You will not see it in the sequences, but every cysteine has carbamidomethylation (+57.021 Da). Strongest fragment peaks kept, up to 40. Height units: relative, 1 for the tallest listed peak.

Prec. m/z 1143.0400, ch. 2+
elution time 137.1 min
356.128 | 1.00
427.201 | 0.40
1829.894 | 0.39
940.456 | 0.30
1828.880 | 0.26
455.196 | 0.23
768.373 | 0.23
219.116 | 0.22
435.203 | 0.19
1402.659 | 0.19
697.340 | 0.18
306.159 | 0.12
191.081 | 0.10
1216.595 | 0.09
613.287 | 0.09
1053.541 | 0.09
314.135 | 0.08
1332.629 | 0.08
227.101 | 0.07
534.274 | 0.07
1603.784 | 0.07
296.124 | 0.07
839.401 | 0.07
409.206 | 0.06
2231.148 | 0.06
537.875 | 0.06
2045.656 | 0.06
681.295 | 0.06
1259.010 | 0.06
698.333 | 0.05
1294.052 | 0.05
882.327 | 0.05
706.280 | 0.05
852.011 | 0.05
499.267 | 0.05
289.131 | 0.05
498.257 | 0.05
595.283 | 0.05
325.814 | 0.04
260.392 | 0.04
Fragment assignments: 227.10 = b2, 289.13 = y2-NH3, 296.12 = int. PES-H2O, 306.16 = y2, 314.14 = int. PES, 435.20 = y3, 498.26 = int. PESLA, 534.27 = y4, 613.29 = int. PESLAD, 697.34 = y5, 768.37 = y6, 839.40 = y7, 940.46 = y8, 1053.54 = y9, 1216.60 = y10, 1402.66 = y12, 1828.88 = y16, 1829.89 = y16 isotope
First choice: Q[Deamidated]PMVPESLADYITAAYVEMR
Certainty: very likely
Alternatives: QPMVPESLADYITAAYVEMR at M+1 (long shot)
Mods: deamidation on Q1 | Chemical formula: C101H157N23O33S2 | Source protein: DNA replication licensing factor MCM7 (MCM7, P33993)

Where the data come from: The sample was obtained from Homo sapiens. This study profiles the proteome of human erythropoiesis using erythroid cells cultured from umbilical cord blood, following protein expression across successive stages of erythroid differentiation with label-free quantification. This dataset is one of four experiments. Each culture day was fractionated into four SCX fractions and injected on a Q Exactive, some fractions more than once. Conditions of this sample: material: erythroid cells differentiated from umbilical cord blood; fraction: SCX fraction 1; method: label-free, Q Exactive. Digestion enzyme: trypsin. Acquired with HCD fragmentation.